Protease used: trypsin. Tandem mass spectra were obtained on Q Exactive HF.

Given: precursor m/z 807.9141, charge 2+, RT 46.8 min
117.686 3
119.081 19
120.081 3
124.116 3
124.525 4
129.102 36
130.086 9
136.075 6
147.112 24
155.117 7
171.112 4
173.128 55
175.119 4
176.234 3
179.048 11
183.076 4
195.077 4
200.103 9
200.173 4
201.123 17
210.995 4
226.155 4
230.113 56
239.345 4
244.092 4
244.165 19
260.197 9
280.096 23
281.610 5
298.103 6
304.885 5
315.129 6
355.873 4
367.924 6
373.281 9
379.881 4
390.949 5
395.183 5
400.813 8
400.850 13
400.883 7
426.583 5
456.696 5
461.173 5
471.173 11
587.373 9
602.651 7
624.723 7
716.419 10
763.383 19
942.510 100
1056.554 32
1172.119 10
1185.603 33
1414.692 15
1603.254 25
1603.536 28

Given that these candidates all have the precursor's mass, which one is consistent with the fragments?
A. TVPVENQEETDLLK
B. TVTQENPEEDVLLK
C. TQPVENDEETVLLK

B (TVTQENPEEDVLLK).

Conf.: confident
Annotation:
129.102	y1-H2O
130.086	y1-NH3
147.112	y1
173.128	a2
201.123	b2
230.113	int TQ
244.092	int EN
260.197	y2
373.281	y3
471.173	int PEED
587.373	y5
716.419	y6
942.510	y8
1056.554	y9
1185.603	y10
1414.692	y12